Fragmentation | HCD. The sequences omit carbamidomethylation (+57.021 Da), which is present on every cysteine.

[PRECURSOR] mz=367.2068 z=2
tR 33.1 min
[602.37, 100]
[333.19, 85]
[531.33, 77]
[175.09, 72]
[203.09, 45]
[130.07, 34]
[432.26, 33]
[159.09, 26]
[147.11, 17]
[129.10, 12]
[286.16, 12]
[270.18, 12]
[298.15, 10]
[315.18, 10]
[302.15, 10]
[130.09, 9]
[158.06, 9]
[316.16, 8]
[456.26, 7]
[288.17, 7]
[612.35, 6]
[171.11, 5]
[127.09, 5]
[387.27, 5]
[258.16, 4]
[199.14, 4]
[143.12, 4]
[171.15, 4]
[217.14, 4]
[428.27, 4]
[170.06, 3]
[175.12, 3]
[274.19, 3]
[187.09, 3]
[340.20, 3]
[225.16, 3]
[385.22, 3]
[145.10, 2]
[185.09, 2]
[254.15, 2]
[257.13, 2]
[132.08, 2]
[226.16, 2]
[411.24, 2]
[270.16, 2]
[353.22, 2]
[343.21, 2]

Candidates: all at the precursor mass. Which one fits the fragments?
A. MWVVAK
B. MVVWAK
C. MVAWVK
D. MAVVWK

Select D (MAVVWK).

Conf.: 99%
Annotated peaks:
  147.11 y1
  333.19 y2
  432.26 y3
  531.33 y4
  602.37 y5
  203.09 b2
  302.15 b3
  129.10 y1-18
  130.09 y1-17
  315.18 y2-18
  316.16 y2-17
  175.09 a2
  143.12 internal AV-28
  171.11 internal AV
  171.15 internal VV-28
  199.14 internal VV
  258.16 internal VW-28
  270.18 internal AVV
  286.16 internal VW
  385.22 internal VVW
  456.26 internal AVVW
  159.09 imm W